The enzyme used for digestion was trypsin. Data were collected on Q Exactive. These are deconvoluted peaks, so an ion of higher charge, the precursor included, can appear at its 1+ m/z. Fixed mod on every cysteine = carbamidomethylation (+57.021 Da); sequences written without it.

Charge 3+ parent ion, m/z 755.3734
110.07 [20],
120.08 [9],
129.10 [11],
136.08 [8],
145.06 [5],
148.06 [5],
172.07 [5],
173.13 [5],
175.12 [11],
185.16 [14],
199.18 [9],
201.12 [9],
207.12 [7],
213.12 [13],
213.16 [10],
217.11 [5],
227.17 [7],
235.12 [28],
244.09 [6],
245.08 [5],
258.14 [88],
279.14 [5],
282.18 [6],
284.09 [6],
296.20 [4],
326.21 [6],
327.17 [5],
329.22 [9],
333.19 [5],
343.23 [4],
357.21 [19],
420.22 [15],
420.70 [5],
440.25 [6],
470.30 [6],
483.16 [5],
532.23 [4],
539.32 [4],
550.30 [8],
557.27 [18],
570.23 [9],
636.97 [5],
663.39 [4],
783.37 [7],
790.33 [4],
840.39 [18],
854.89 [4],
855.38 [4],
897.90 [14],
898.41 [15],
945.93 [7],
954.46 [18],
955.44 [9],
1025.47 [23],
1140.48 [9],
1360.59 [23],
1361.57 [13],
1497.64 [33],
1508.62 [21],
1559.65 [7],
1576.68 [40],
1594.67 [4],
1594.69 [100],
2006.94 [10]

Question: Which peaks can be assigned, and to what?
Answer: y15 1594.69; b3 258.14; y15-H2O 1576.68; y14 1497.64; int. PH 235.12; y10 1025.47; y13 1360.59; H immonium 110.07; b4 357.21; y5 557.27; y8 840.39; y18++ 954.46; y4 420.22; int. LV-CO 185.16; y17++ 897.90; y1 175.12; int. LV 213.16; y19 2006.94; int. LS 201.12; y11 1140.48; int. PHGYD 570.23; a4 329.22; Y immonium 136.08; y7 783.37; int. PH-CO 207.12; y18-NH3++ 945.93; b5 470.30; b2 145.06; y8++ 420.70; int. LS-CO 173.13; y3 333.19; y5++ 279.14; b6-H2O 539.32

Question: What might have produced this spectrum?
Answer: SGLVLSLPHGYDGQGPEHSSAR
Match confidence: confident, 99%
Lower-ranked matches: -

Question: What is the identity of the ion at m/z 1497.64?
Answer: You are looking at y14 at m/z 1497.64, which corresponds to the last 14 residues (HGYDGQGPEHSSAR), charge 1+.

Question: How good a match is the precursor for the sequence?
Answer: The error is +0.1 ppm relative to the theoretical m/z of 755.3733.

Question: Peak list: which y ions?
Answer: y1, y3, y4, y5, y7, y8, y10, y11, y13, y14, y15, y17, y18 and y19.